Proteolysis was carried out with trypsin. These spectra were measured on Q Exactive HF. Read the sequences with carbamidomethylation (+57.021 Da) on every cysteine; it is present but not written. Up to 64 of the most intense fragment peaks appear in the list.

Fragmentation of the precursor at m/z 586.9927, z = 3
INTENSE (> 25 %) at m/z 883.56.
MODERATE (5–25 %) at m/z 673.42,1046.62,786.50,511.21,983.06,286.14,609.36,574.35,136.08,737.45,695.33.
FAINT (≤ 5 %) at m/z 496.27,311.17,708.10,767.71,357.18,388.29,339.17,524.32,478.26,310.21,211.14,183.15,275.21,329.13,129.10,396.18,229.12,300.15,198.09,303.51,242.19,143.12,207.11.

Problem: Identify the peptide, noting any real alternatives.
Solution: EGGLGDLAYPLVADLKK
Estimated probability: 99%
Also possible: none in contention

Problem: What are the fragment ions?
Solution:
| m/z | ion |
|---|---|
| 883.56 | y8 |
| 673.42 | y6 |
| 1046.62 | y9 |
| 786.50 | y7 |
| 511.21 | b6-H2O |
| 286.14 | internal LGD |
| 609.36 | internal PLVADL |
| 574.35 | y5 |
| 136.08 | imm. Y |
| 695.33 | b8-H2O |
| 496.27 | internal PLVAD |
| 357.18 | b4 |
| 388.29 | y3 |
| 339.17 | b4-H2O |
| 310.21 | internal PLV |
| 211.14 | internal PL |
| 183.15 | internal PL-CO |
| 275.21 | y2 |
| 129.10 | y1-H2O |
| 229.12 | internal DL |
| 242.19 | internal LK |